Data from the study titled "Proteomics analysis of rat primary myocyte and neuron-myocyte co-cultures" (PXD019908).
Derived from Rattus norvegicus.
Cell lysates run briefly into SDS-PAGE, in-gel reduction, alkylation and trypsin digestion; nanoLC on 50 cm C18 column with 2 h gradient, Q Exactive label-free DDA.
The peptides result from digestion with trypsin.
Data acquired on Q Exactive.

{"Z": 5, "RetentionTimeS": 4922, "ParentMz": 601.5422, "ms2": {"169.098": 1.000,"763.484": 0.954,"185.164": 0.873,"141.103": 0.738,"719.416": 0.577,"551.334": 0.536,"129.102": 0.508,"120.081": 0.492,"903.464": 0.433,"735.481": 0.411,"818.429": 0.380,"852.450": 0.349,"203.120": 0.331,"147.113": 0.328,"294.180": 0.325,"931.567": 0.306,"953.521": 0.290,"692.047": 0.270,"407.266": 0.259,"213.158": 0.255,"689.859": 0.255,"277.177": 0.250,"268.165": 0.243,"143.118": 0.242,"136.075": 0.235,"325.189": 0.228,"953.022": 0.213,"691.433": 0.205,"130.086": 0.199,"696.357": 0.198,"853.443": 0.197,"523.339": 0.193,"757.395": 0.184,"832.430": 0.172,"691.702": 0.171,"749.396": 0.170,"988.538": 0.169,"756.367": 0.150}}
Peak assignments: 147.113 is y1; 294.180 is y2; 407.266 is y3; 689.859 is y11++; 818.429 is y14++; 953.022 is y17++; 988.538 is y18++; 691.702 is y19+++; 213.158 is b2; 277.177 is b5++; 763.484 is b7; 931.567 is b9; 129.102 is y1-H2O; 130.086 is y1-NH3; 185.164 is a2; 735.481 is a7; 141.103 is internal-PA-CO; 169.098 is internal-PA; 268.165 is internal-PAV; 325.189 is internal-PAVG; 120.081 is imm F; 953.521 is y17++ 13C
Peptide matches:
- LVSRPPLPAPAVGIGTVHQQQHEAILFK	90%
Mods: none | Intensity explained: 67% | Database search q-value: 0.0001 | From protein: 2-oxoadipate dehydrogenase complex component E1 (Dhtkd1, Q4KLP0) | Species: Rattus norvegicus | Observed mass: 3002.675 Da